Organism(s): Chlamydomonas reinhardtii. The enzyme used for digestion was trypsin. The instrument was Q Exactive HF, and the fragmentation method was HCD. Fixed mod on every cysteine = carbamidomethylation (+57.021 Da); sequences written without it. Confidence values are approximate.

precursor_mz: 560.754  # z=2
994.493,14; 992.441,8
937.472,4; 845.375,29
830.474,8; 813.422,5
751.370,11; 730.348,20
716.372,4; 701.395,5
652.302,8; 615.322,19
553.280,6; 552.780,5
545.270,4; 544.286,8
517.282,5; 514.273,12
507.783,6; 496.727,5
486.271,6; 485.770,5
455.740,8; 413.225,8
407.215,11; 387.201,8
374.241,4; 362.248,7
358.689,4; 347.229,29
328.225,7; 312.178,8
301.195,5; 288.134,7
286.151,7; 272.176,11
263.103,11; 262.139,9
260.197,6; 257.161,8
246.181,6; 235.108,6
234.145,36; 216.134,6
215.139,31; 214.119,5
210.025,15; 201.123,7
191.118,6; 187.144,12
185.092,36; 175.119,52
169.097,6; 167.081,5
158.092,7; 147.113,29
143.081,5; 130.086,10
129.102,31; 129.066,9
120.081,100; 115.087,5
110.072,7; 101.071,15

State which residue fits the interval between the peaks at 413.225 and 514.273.
Taking the difference yields 101.048, in agreement with threonine (T), residue mass 101.048.

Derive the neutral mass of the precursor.
Taking the proton mass 1.00728 off the m/z and then multiplying by 2 gives 1119.493 Da.

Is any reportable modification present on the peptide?
No, nothing to report.

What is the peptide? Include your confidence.
GAFDDTTTHR
Chance of being right: 99%
Other possibilities: -

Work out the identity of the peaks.
| m/z | ion |
|---|---|
| 175.119 | y1 |
| 312.178 | y2 |
| 413.225 | y3 |
| 514.273 | y4 |
| 615.322 | y5 |
| 730.348 | y6 |
| 845.375 | y7 |
| 992.441 | y8 |
| 496.727 | y8^2 |
| 129.066 | b2 |
| 158.092 | y1-17 |
| 101.071 | a2 |
| 110.072 | imm. H |
| 120.081 | imm. F |

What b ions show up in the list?
b2.

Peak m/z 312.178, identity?
That's y2 at m/z 312.178, in other words the last 2 residues (HR), charge 1+.